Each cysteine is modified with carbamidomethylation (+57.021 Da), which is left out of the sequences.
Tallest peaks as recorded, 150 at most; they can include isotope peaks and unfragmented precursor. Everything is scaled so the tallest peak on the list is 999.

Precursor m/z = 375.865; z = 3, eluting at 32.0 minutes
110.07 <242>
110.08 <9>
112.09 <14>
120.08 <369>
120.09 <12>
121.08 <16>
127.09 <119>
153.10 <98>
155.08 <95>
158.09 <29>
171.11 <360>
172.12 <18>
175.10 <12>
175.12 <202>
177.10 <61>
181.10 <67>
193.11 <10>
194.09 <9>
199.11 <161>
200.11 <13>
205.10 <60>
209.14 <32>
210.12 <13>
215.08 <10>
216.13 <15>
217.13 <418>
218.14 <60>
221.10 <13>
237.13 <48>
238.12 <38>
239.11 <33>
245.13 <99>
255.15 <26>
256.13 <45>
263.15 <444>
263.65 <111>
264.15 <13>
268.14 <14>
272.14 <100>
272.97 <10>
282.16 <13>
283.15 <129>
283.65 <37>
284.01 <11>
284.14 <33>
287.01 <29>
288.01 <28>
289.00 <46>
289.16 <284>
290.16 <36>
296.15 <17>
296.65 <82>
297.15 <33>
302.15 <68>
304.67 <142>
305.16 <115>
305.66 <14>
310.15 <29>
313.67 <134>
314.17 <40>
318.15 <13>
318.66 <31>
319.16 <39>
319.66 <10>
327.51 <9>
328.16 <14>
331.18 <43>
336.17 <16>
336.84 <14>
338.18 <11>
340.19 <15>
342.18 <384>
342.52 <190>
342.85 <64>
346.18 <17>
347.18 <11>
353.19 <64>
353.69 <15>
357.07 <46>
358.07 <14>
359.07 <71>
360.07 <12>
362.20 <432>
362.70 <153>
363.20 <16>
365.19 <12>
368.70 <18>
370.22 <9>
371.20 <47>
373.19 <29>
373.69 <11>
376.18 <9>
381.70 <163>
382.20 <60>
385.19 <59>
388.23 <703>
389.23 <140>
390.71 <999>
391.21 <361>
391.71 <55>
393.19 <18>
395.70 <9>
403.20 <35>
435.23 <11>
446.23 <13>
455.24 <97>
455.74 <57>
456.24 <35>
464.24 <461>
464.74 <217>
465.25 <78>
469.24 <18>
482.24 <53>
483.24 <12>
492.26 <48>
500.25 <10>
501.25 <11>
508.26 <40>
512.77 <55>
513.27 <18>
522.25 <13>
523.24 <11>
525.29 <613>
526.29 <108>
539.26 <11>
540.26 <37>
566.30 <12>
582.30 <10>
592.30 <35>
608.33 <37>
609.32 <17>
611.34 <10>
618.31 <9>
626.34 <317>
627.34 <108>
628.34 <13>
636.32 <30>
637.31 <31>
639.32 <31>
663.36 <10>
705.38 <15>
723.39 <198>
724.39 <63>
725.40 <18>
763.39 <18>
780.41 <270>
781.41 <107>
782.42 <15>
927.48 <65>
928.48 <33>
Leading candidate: TPFGPTHVNR, very high
Modifications: none
Molecular formula: C50H76N16O14
Monoisotopic mass: 1124.5727 Da
Backbone bonds with an ion: 9 of 9
Protein's organism: Homo sapiens
Residues whose order the peaks leave open: none
Fragment ions: y1 (175.12), y2 (289.16), y3 (388.23), y4 (525.29), y4++ (263.15), y5 (626.34), y5++ (313.67), y6 (723.39), y6++ (362.20), y7 (780.41), y7++ (390.71), y8 (927.48), y8++ (464.24), y9++ (512.77), y9+++ (342.18), b2 (199.11), b3 (346.18), b4 (403.20), b5 (500.25), y1-NH3 (158.09), y2-NH3 (272.14), y3-H2O (370.22), y3-NH3 (371.20), y4-NH3 (508.26), y5-H2O (608.33), y5-H2O++ (304.67), y6-H2O (705.38), y6-H2O++ (353.19), y7-NH3 (763.39), y7-H2O++ (381.70), y8-H2O++ (455.24), b2-H2O (181.10), b3-H2O (328.16), b4-H2O (385.19), b5-H2O (482.24), a2 (171.11), int(GP-CO) (127.09), int(GP) (155.08), int(FG-CO) (177.10), int(FG) (205.10), int(HV-CO) (209.14), int(PF-CO) (217.13), int(TH-H2O) (221.10), int(HV) (237.13), int(GPT-H2O) (238.12), int(TH) (239.11), int(PF) (245.13), int(GPT) (256.13), int(PFG) (302.15), int(THV) (338.18), int(GPTH) (393.19), int(PTHV) (435.23), H immonium (110.07), R-NH3 immonium (112.09), F immonium (120.08), F immonium isotope (121.08), a2 isotope (172.12), b2 isotope (200.11), int(PF-CO) isotope (218.14), y4++ isotope (263.65), y4++ 2nd isotope (264.15), y2 isotope (290.16), y5++ isotope (314.17), y9+++ isotope (342.52), y9+++ 2nd isotope (342.85), y6++ isotope (362.70), y6++ 2nd isotope (363.20), y7-H2O++ isotope (382.20), y3 isotope (389.23), y7++ isotope (391.21), y7++ 2nd isotope (391.71), y8-H2O++ isotope (455.74), y8-H2O++ 2nd isotope (456.24), y8++ isotope (464.74), y8++ 2nd isotope (465.25), y9++ isotope (513.27), y4 isotope (526.29), y5 isotope (627.34), y5 2nd isotope (628.34), y6 isotope (724.39), y7 isotope (781.41), y7 2nd isotope (782.42)

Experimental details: Derived from Homo sapiens. Digestion of the proteins employed trypsin. Which fragmentation method? HCD.